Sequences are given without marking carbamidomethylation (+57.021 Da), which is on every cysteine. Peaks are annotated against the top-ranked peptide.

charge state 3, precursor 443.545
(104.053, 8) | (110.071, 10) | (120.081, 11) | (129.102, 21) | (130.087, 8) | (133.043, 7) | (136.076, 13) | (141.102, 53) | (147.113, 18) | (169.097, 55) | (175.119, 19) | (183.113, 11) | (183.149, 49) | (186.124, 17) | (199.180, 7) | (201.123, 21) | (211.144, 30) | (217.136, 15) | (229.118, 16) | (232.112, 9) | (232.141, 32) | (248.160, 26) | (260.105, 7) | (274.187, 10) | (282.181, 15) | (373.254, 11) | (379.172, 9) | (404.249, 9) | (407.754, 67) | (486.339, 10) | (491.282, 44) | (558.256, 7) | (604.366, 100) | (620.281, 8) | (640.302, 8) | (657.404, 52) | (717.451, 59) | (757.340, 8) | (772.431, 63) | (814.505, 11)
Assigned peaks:
imm. H	110.071
imm. C(cam)	133.043
y1	175.119
a2	186.124
y2	232.141
y6^2	379.172
y9^2	558.256
y5	620.281
y6	757.340
Best hit: NVCVVHCLDGR, probability 0.90
Monoisotopic mass: 1327.6125 Da
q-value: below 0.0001
Protein: Auxilin (DNAJC6, O75061)
Stretches of unproven order: N1-V2, C3-V5, C7-D9
Another precursor seems to contribute: APIISGVTK (2+), giving y1 147.113, b2 169.097, y2 248.160, b3 282.181, y4 404.249, y5 491.282, y6 604.366, y7 717.451, y8 814.505

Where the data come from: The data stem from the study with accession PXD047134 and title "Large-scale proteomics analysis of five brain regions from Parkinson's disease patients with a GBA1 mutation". The sample material stems from Homo sapiens. Recorded for this sample: material: brain tissue; clinical group: idiopathic Parkinson's disease. Peptides were produced with trypsin as the protease. The instrument was Q Exactive HF, and the fragmentation method was HCD.